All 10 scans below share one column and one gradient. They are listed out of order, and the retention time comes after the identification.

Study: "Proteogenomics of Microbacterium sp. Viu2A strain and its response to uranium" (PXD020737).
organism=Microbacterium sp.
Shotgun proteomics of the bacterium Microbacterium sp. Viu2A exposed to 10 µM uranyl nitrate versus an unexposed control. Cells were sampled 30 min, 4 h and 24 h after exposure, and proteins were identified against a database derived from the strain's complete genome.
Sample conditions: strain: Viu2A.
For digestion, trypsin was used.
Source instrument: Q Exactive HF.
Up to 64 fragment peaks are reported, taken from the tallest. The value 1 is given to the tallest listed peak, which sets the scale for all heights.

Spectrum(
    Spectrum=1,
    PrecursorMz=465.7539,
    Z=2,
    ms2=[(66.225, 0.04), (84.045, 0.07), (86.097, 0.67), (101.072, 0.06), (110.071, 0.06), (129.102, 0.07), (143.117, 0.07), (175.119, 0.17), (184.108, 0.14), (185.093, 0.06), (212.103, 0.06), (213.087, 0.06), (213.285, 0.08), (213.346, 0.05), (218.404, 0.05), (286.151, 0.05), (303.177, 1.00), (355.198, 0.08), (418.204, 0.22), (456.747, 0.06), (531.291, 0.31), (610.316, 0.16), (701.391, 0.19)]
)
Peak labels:
y1 +R: 175.119
y2 +Q: 303.177
y3 +D: 418.204
y4 +L: 531.291
y6 +GL: 701.391
y2-NH3: 286.151
b2-H2O: 212.103
b2-NH3: 213.087
b6-H2O: 610.316
a1: 101.072
precursor-H2O(2+): 456.747
imm. Q-NH3: 84.045
imm. L/I: 86.097
Matches:
1. QTGLLDQR (0.99)
Retention time: 33.1 min

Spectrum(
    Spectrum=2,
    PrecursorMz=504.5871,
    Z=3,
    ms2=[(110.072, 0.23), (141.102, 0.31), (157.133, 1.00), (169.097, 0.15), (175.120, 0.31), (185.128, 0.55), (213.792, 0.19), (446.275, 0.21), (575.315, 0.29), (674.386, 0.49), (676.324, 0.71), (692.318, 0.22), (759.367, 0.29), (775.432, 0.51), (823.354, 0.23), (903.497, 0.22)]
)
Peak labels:
y1 +R: 175.120
y4 +ATV: 446.275
y5 +E: 575.315
y6 +V: 674.386
y7 +T: 775.432
y8 +Q: 903.497
b2 +AP: 169.097
a2: 141.102
imm. H: 110.072
Matches:
1. APTDSHQTVEATVR (0.99)
Retention time: 21.4 min

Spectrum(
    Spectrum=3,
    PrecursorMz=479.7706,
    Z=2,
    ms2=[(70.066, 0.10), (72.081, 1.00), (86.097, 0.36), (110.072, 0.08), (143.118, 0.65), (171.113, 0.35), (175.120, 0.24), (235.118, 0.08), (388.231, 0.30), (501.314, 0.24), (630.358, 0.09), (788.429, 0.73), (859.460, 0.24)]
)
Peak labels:
y1 +R: 175.120
y4 +GGV: 388.231
y5 +L: 501.314
y6 +E: 630.358
y8 +GT: 788.429
y9 +A: 859.460
b2 +VA: 171.113
a2: 143.118
imm. V: 72.081
imm. L/I: 86.097
Matches:
1. VAGTELGGVR (0.99)
Retention time: 32.6 min

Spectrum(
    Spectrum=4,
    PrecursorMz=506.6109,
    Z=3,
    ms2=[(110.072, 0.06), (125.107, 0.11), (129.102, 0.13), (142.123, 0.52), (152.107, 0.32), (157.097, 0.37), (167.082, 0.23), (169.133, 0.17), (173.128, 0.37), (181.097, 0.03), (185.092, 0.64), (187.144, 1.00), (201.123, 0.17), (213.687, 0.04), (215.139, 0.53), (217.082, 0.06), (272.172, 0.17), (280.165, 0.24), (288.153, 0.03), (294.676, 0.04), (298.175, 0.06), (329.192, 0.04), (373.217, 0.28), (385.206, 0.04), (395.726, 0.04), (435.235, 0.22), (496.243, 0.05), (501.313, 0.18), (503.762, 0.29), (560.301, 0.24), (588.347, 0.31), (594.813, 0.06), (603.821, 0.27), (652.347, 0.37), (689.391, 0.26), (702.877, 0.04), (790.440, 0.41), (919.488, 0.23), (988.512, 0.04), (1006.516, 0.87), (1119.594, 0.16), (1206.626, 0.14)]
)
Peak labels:
y2 +PR: 272.172
y3 +T: 373.217
y4 +K: 501.313
y5 +S: 588.347
y5(2+): 294.676
y6 +T: 689.391
y7 +T: 790.440
y7(2+): 395.726
y8 +E: 919.488
y9 +S: 1006.516
y9(2+): 503.762
y10 +I: 1119.594
y10(2+): 560.301
y11 +S: 1206.626
y11(2+): 603.821
y12(2+) +P: 652.347
y12(3+): 435.235
y13(2+) +T: 702.877
b2 +LT: 215.139
y9-H2O: 988.512
y11-H2O(2+): 594.813
a2: 187.144
int. PS-CO: 157.097
int. PS-H2O: 167.082
int. SI-CO: 173.128
int. PS: 185.092
int. SI: 201.123
int. SE: 217.082
int. PSI-H2O: 280.165
int. SIS: 288.153
int. PSI: 298.175
int. PSIS: 385.206
Matches:
1. LTPSISETTSKTPR (0.99)
Retention time: 32.0 min

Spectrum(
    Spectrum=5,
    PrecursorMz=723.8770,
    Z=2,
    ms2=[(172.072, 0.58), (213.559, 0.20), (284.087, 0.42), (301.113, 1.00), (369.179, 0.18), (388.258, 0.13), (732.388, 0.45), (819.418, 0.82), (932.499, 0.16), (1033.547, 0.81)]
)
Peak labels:
y4: 388.258
y8: 732.388
y9 +S: 819.418
y10 +L: 932.499
y11 +T: 1033.547
b2 +GN: 172.072
b3 +E: 301.113
b3-NH3: 284.087
Matches:
1. GNEITLSGTADAVAK (0.99)
Retention time: 57.1 min

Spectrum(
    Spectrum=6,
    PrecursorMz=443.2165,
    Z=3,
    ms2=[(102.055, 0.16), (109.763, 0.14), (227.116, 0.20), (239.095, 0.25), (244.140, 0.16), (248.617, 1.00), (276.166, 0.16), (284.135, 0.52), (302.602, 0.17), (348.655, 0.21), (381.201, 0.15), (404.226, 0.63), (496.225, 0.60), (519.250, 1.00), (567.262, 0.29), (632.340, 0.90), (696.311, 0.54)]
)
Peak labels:
y2 +TR: 276.166
y3 +Q: 404.226
y4 +D: 519.250
y5 +L: 632.340
b2 +SR: 244.140
b3 +H: 381.201
b4 +D: 496.225
b4(2+): 248.617
b5 +A: 567.262
b5(2+): 284.135
b6 +E: 696.311
b6(2+): 348.655
b2-NH3: 227.116
imm. E: 102.055
Matches:
1. SRHDAELDQTR (0.99)
Retention time: 12.0 min

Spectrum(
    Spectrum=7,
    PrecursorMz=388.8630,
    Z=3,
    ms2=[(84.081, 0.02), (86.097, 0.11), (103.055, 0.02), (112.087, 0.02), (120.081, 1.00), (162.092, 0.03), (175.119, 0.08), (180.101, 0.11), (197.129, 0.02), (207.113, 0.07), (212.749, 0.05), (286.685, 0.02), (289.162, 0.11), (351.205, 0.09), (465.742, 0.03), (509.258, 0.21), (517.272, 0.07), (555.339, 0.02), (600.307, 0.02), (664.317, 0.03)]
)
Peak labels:
y1 +R: 175.119
y4(2+) +LRQ: 286.685
y5(2+) +E: 351.205
y7(2+) +ND: 465.742
y8(2+) +S: 509.258
y4-NH3: 555.339
a2: 207.113
imm. L/I: 86.097
imm. R-NH3: 112.087
imm. F: 120.081
Matches:
1. FSNDELRQR (0.99)
Retention time: 23.3 min

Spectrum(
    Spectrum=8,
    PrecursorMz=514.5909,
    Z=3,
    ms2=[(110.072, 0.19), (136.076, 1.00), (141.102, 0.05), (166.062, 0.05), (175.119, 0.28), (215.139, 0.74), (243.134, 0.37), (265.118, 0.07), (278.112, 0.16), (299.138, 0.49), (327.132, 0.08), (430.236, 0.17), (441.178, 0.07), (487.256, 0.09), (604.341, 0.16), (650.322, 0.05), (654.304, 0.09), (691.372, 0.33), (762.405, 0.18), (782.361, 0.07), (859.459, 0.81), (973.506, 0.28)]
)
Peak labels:
y1 +R: 175.119
y5: 604.341
y6 +S: 691.372
y7 +A: 762.405
y8 +P: 859.459
y8(2+): 430.236
y9 +N: 973.506
y9(2+): 487.256
y11(2+) +YY: 650.322
b2 +LE: 243.134
a2: 215.139
int. YN: 278.112
int. YY-CO: 299.138
int. YY: 327.132
int. YYN: 441.178
imm. Y: 136.076
Matches:
1. LEYYNPASSVKDR (0.99)
Retention time: 47.2 min

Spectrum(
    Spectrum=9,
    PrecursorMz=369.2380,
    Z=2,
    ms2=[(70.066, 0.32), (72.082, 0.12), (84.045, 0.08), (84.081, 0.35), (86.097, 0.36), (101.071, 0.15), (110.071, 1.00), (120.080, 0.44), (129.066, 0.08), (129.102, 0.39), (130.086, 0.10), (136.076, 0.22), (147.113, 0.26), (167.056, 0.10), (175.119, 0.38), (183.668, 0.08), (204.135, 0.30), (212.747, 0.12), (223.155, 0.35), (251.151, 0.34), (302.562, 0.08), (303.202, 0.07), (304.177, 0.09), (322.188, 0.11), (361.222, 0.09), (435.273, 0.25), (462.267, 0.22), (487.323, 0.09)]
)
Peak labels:
y1 +K: 147.113
y2 +G: 204.135
y3 +V: 303.202
y5 +AL: 487.323
b2 +HI: 251.151
b3 +A: 322.188
b4 +L: 435.273
y1-H2O: 129.102
y1-NH3: 130.086
b3-H2O: 304.177
a2: 223.155
imm. V: 72.082
imm. K-NH3: 84.081
imm. L/I: 86.097
imm. H: 110.071
Matches:
1. HIALVGK (0.99)
Retention time: 25.9 min

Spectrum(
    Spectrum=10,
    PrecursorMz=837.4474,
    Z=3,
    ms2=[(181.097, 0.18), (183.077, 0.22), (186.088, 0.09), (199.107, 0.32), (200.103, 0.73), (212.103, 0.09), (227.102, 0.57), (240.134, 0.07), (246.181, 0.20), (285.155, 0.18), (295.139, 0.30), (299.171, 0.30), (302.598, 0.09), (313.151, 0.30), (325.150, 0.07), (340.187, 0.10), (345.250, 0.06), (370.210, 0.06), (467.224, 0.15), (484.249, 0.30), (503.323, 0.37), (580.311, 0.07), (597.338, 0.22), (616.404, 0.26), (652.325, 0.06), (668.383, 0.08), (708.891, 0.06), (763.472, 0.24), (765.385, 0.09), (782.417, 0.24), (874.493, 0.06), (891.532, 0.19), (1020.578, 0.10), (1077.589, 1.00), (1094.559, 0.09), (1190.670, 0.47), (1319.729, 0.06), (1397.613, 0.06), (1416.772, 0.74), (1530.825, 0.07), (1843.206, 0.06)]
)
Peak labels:
y2 +VK: 246.181
y3 +V: 345.250
y5 +GT: 503.323
y6 +L: 616.404
y7 +F: 763.472
y8 +Q: 891.532
y9 +E: 1020.578
y10 +G: 1077.589
y11 +I: 1190.670
y12 +E: 1319.729
y13 +P: 1416.772
y13(2+): 708.891
y14 +N: 1530.825
b2 +AQ: 200.103
b3 +V: 299.171
b5 +NA: 484.249
b6 +I: 597.338
b7 +A: 668.383
b8 +N: 782.417
b11 +PTN: 1094.559
y8-NH3: 874.493
b2-NH3: 183.077
b5-NH3: 467.224
b6-NH3: 580.311
b8-NH3: 765.385
int. PT-H2O: 181.097
int. NA: 186.088
int. PT: 199.107
int. NP: 212.103
int. PE: 227.102
int. VNA: 285.155
int. NPT-H2O: 295.139
int. NPT: 313.151
int. PEI: 340.187
int. NAIA: 370.210
Matches:
1. AQVNAIANPTNPEIGEQFLGTVVK (0.99)
Retention time: 106.2 min